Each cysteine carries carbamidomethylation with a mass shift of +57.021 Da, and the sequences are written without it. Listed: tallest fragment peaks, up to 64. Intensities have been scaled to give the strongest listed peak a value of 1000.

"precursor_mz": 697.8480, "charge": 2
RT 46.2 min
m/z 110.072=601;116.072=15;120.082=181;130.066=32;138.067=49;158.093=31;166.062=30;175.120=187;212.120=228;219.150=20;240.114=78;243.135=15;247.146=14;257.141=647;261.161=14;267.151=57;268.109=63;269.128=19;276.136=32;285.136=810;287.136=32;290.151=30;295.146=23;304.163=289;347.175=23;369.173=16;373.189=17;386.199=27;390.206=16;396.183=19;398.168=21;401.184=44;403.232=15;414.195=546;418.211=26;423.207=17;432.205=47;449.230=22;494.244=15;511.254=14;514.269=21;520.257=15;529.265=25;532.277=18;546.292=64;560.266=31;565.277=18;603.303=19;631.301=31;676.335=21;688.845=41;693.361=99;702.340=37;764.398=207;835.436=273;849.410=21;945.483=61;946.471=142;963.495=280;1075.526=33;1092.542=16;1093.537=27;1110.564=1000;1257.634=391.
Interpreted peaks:
mz,ion
175.120,y1
304.163,y2
546.292,y4
693.361,y5
764.398,y6
835.436,y7
963.495,y8
1110.564,y9
1257.634,y10
285.136,b2
432.205,b3
560.266,b4
631.301,b5
702.340,b6
849.410,b7
158.093,y1-NH3
287.136,y2-NH3
529.265,y4-NH3
676.335,y5-NH3
945.483,y8-H2O
946.471,y8-NH3
1093.537,y9-NH3
414.195,b3-H2O
257.141,a2
603.303,a5
688.845,parent-H2O++
243.135,int. LE
261.161,int. FL
267.151,int. FF-CO
276.136,int. FQ
290.151,int. AAF
295.146,int. FF
347.175,int. FQA
390.206,int. FLE
418.211,int. FQAA
423.207,int. FFQ
494.244,int. FFQA
110.072,Imm-H
120.082,Imm-F
Peptide call: HFFQAAFLEER
Assignment confidence: high
Modifications: none
Matched intensity: 88%
Bond coverage: 9 of 10
Organism: Homo sapiens
Precursor neutral mass: 1393.681 Da
Stretches of unproven order: L8-E9

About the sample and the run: Sample species: Homo sapiens. The spectra were recorded with HCD fragmentation.